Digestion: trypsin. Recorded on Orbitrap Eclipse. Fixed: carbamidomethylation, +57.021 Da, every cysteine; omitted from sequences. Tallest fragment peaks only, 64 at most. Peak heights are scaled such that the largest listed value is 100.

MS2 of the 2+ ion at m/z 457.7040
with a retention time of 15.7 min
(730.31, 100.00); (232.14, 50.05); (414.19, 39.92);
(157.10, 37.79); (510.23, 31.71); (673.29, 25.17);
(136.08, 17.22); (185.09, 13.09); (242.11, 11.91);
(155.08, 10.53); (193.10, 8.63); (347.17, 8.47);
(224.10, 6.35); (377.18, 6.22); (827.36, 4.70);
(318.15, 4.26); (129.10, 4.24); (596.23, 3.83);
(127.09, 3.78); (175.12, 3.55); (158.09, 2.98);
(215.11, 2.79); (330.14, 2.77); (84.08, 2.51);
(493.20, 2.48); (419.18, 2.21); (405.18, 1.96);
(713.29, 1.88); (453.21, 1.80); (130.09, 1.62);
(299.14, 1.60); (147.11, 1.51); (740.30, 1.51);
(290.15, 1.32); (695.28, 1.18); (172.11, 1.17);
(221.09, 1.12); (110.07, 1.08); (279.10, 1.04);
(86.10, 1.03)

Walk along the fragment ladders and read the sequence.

Charge 2+ and m/z 457.7040 put the neutral mass of the precursor at 913.393 Da.

Here is the y series, read from the C-terminus and starting from water plus a proton (19.018):
y1 175.12: +156.10 = R
y2 232.14: +57.02 = G
y3 347.17: +115.03 = D
y4 510.23: +163.06 = Y
y5 673.29: +163.06 = Y
y6 730.31: +57.02 = G
y7 827.36: +97.05 = P
Last y -> MH+ (whole peptide): 87.04 = S

Start at 1.007 (a proton) and follow the b series from the N-terminus:
b2 185.09: +184.08 = a gap that may be P + S (this step gives no order)
b3 242.11: +57.02 = G
b4 405.18: +163.07 = Y

The matched peptide is SPGYYDGR, calculated mass 913.393 Da.

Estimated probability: 99%
Labelled peaks:
730.31 y6
232.14 y2
414.19 y7++
157.10 a2
510.23 y4
673.29 y5
136.08 imm. Y
185.09 b2
242.11 b3
155.08 internal PG
193.10 internal GY-CO
347.17 y3
224.10 b3-H2O
377.18 a4
827.36 y7
318.15 internal PGY
596.23 internal PGYYD
127.09 internal PG-CO
175.12 y1
158.09 y1-NH3
215.11 y2-NH3
330.14 y3-NH3
493.20 y4-NH3
405.18 b4
713.29 y6-NH3
221.09 internal GY
279.10 internal YD